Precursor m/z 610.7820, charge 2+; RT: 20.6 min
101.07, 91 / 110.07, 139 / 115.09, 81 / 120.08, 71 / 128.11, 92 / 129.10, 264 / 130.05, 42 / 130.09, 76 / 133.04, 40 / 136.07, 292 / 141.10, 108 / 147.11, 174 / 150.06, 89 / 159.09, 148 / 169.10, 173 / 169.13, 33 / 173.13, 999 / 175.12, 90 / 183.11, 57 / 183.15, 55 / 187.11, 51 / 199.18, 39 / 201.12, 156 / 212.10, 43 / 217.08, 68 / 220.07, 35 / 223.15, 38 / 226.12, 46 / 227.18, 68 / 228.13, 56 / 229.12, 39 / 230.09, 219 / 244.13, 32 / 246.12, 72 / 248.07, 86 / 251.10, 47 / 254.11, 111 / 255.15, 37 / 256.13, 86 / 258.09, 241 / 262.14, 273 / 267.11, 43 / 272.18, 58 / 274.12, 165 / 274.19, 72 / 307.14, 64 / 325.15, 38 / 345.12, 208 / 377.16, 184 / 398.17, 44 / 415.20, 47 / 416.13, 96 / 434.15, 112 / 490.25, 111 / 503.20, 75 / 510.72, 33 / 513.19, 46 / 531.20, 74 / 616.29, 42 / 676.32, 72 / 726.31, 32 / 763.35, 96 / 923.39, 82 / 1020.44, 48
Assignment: TVPC[Carbamidomethyl]SWLDDK
Est. probability: 99%
Elemental formula: C53H81N13O18S | Calculated mass: 1219.5543 Da | Mass error: -4.0 ppm | Explained intensity: 50% | Bond coverage: 8 of 9 | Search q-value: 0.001 | Measured neutral mass: 1219.549 Da
Fragment assignments: 173.13 [a2+], 262.14 [y2+], 129.10 [y1-H2O+], 345.12 [PC[Carbamidomethyl]S internal], 377.16 [y3+], 147.11 [y1+], 201.12 [b2+], 159.09 [immonium W], 434.15 [C[Carbamidomethyl]SW internal], 490.25 [y4+], 416.13 [C[Carbamidomethyl]SW-H2O internal], 763.35 [y6+], 923.39 [y7+], 130.09 [y1-NH3+], 531.20 [PC[Carbamidomethyl]SW internal], 676.32 [y5+], 183.11 [b2-H2O+], 1020.44 [y8+], 415.20 [WLD internal], 133.04 [immonium C(cam)], 510.72 [y8++], 244.13 [y2-H2O+]

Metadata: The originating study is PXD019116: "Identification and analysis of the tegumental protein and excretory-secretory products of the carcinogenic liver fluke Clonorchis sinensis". Organisms in this study: Rattus norvegicus and Clonorchis sinensis. Conditions of this sample: time: adult stage. Protease for the digest: trypsin. MS used: LTQ Orbitrap Elite.